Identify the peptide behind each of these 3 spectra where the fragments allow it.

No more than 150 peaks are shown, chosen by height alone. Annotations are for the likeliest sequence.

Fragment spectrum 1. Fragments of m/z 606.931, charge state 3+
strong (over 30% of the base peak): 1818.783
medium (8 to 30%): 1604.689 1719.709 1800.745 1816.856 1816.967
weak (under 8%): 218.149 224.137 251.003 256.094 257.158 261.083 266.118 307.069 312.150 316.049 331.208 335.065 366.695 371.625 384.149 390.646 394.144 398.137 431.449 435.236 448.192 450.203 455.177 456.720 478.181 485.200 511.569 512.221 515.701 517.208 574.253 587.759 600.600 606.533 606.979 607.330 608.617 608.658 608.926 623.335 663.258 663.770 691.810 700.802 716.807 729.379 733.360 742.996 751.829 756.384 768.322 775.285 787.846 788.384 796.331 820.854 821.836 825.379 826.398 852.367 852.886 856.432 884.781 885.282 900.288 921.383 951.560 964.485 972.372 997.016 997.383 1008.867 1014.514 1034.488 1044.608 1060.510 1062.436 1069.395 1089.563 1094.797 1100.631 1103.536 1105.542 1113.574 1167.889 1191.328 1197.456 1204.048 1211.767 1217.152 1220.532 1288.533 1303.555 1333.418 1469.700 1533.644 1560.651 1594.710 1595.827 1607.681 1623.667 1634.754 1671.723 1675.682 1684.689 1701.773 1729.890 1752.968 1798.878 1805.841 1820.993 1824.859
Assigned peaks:
  1818.783 prec
  1604.689 y14
  1719.709 y15
  885.282 b8
  716.807 y12++
  587.759 y10++
  1197.456 b11
  1533.644 y13
  1303.555 y11
  1069.395 b10
  331.208 y3
  733.360 y6-NH3
  257.158 y2-NH3
Potential peptides:
1. VDATEESDLAQQYGVR with a calcium ion in place of two protons (+37.947 Da); the site is not settled [90%]

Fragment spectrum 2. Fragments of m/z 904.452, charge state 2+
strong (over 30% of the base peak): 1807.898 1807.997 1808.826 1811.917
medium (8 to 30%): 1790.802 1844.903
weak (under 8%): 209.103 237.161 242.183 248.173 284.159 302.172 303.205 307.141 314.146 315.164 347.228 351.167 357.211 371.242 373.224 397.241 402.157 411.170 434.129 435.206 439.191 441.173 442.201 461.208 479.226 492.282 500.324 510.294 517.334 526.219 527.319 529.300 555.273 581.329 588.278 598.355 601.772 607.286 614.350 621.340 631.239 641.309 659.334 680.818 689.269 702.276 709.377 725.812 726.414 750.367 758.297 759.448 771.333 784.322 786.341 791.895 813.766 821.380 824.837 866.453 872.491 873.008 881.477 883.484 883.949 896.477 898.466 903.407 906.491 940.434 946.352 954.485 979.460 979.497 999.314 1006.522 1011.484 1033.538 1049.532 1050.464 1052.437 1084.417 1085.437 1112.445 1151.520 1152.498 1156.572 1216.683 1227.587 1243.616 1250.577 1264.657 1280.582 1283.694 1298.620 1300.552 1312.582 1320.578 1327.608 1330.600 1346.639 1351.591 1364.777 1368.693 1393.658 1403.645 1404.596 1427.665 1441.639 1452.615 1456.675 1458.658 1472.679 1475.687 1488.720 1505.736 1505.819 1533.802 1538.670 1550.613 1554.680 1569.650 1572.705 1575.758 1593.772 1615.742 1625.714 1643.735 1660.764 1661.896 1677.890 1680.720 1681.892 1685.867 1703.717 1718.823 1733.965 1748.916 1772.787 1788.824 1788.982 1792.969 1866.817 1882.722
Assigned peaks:
  1807.898 prec
  1593.772 y14
  1575.758 y14-H2O
  510.294 y4
  1393.658 y12
  581.329 y5
  347.228 y3
  1298.620 b12
  529.300 b5
  397.241 b4-H2O
  1488.720 y13-H2O
  641.309 b12-NH3++
  1151.520 y10
  1050.464 y9
  1227.587 b11
  284.159 b3-H2O
  492.282 y4-H2O
  302.172 b3
  1280.582 b12-H2O
Potential peptides:
1. TISINKTDGC[Carbamidomethyl]HAYLSK [60%]
2. something unlisted [40%]

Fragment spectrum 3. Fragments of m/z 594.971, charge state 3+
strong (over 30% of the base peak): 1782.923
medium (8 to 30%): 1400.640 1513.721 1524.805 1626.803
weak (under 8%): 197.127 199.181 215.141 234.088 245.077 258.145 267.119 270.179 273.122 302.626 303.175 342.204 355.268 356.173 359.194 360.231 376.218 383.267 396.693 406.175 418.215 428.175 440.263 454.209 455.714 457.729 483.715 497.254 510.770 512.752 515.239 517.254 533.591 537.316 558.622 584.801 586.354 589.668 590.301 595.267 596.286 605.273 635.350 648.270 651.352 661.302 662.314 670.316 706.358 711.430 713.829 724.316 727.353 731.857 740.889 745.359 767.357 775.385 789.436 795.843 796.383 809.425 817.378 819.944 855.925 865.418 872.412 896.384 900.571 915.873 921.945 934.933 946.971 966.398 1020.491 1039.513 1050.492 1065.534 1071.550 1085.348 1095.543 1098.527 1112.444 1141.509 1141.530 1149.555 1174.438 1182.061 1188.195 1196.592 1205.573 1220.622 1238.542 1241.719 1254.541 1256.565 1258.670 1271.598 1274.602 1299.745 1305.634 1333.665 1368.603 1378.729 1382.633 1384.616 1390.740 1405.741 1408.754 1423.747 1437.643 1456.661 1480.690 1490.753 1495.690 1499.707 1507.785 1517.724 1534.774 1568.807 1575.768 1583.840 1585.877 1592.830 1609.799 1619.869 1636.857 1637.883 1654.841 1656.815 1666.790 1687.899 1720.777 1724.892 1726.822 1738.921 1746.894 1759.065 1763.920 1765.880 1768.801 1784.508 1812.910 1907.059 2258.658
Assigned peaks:
  1626.803 y13
  1513.721 y12
  1400.640 y11
  1271.598 y10
  1020.491 b9
  1382.633 y11-H2O
  383.267 b4
  635.350 y5
  270.179 b3
  355.268 a4
Potential peptides:
1. GVLLEIEDLQVNQFK with a calcium ion in place of two protons (+37.947 Da) (unlocalised) [40%]
2. something unlisted [60%]

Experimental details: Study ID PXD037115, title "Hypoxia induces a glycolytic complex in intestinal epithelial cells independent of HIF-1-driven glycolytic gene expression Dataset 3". The biological material was derived from Homo sapiens. The study asks how hypoxia promotes glycolysis beyond HIF-1-driven transcription of glycolytic enzymes. Rate-limiting glycolytic enzymes were immunoprecipitated from Caco-2 intestinal epithelial cells kept in normoxia or hypoxia (1% O2), and their interactomes were analysed by mass spectrometry. Proteolysis was carried out with trypsin. Analysis was carried out on Q Exactive. The peak lists were processed by MaxQuant, which moves fragments of known charge to their 1+ m/z.